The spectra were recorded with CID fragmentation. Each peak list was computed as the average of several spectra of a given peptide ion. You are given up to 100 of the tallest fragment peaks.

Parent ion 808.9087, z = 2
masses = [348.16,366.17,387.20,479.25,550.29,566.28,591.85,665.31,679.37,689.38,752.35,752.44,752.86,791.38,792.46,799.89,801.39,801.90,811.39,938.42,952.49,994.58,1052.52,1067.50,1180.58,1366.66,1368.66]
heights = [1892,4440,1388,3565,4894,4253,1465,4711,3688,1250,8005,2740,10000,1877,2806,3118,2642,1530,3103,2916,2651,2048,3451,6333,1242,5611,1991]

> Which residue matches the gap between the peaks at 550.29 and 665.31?
The gap is 115.02, which matches aspartate (D), residue mass 115.03.

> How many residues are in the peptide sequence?
14 amino acid residues.

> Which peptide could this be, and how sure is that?
LHDAIDC[Carbamidomethyl]LLSFANK [high, 99%]

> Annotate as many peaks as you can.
[(479.25, "y4"), (566.28, "y5"), (679.37, "y6"), (792.46, "y7"), (952.49, "y8"), (1067.50, "y9"), (1180.58, "y10"), (1366.66, "y12"), (752.35, "y13²⁺"), (366.17, "b3"), (550.29, "b5"), (665.31, "b6"), (938.42, "b8"), (348.16, "b3-H2O"), (799.89, "precursor-H2O²⁺"), (387.20, "int C[Carbamidomethyl]LL"), (752.86, "y13²⁺ isotope")]